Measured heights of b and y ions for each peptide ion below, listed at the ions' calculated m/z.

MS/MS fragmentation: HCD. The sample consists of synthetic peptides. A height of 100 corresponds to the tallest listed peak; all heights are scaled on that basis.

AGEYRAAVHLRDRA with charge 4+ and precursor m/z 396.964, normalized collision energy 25
129.07|2 (b2)
246.16|1 (y2)
258.11|1 (b3)
315.69|1 (y5^2+)
361.18|1 (y3)
384.22|1 (y6^2+)
388.90|1 (y10^3+)
433.75|1 (y7^2+)
443.25|13 (y11^3+)
469.27|1 (y8^2+)
486.26|19 (y12^3+)
499.27|3 (b13^3+)
504.79|1 (y9^2+)
505.27|100 (y13^3+)

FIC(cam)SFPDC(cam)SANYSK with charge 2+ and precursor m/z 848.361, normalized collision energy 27
147.11|2 (y1)
234.14|4 (y2)
261.16|13 (b2)
397.21|3 (y3)
421.19|16 (b3)
508.22|5 (b4)
511.25|4 (y4)
521.22|4 (y9^2+)
582.29|3 (y5)
594.75|5 (y10^2+)
655.29|3 (b5)
669.32|3 (y6)
718.28|12 (y12^2+)
752.34|1 (b6)
774.83|1 (y13^2+)
829.35|8 (y7)
944.38|4 (y8)
1041.43|100 (y9)
1188.50|15 (y10)
1275.53|20 (y11)
1299.51|1 (b11)
1435.56|16 (y12)
1462.58|1 (b12)
1548.65|1 (y13)

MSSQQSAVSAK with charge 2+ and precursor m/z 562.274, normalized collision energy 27
147.11|14 (y1)
218.15|7 (y2)
219.08|49 (b2)
305.18|49 (y3)
306.11|6 (b3)
404.25|17 (y4)
409.72|16 (y8^2+)
434.17|11 (b4)
453.24|44 (y9^2+)
475.29|17 (y5)
496.75|18 (y10^2+)
690.38|84 (y7)
720.30|4 (b7)
818.44|31 (y8)
905.47|100 (y9)
992.50|82 (y10)

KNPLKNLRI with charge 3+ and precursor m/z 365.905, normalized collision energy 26
132.10|3 (y1)
243.15|6 (b2)
258.17|1 (y4^2+)
288.20|10 (y2)
291.19|1 (b5^2+)
322.22|9 (y5^2+)
340.20|9 (b3)
348.21|2 (b6^2+)
378.76|4 (y6^2+)
401.29|30 (y3)
427.28|70 (y7^2+)
453.28|14 (b4)
484.31|42 (y8^2+)
515.33|100 (y4)
581.38|4 (b5)
643.42|39 (y5)
756.51|9 (y6)
853.56|1 (y7)

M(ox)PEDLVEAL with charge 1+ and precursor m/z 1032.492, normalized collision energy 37
132.10|9 (y1)
245.10|41 (b2)
374.14|29 (b3)
489.16|100 (b4)
602.25|30 (b5)

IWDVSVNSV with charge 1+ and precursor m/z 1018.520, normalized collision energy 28
300.17|31 (b2)
319.16|15 (y3)
415.20|100 (b3)
505.26|10 (y5)
514.27|27 (b4)
601.30|22 (b5)
700.37|10 (b6)
814.41|10 (b7)

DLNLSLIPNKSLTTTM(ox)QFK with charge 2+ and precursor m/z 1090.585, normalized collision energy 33
147.11|4 (y1)
229.12|30 (b2)
294.18|15 (y2)
343.16|100 (b3)
422.24|7 (y3)
456.25|43 (b4)
543.28|44 (b5)
569.28|10 (y4)
656.36|24 (b6)
670.32|12 (y5)
706.37|15 (y12^2+)
762.91|5 (y13^2+)
769.45|11 (b7)
771.37|10 (y6)
862.97|2 (y15^2+)
872.42|17 (y7)
985.50|7 (y8)
1017.53|1 (b18^2+)
1072.53|16 (y9)
1195.67|2 (b11)
1200.63|6 (y10)
1308.75|2 (b12)
1314.67|5 (y11)
1409.80|2 (b13)
1411.72|98 (y12)
1524.81|11 (y13)
1637.89|3 (y14)
1724.93|5 (y15)

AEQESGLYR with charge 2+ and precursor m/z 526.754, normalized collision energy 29
175.12|18 (y1)
201.09|70 (b2)
254.65|1 (y4^2+)
298.16|11 (y5^2+)
329.15|23 (b3)
338.18|44 (y2)
362.68|1 (y6^2+)
426.71|24 (y7^2+)
451.27|12 (y3)
458.19|7 (b4)
491.24|2 (y8^2+)
508.29|49 (y4)
545.22|2 (b5)
595.32|100 (y5)
602.24|1 (b6)
715.33|1 (b7)
724.36|84 (y6)
852.42|85 (y7)
878.39|1 (b8)
981.46|2 (y8)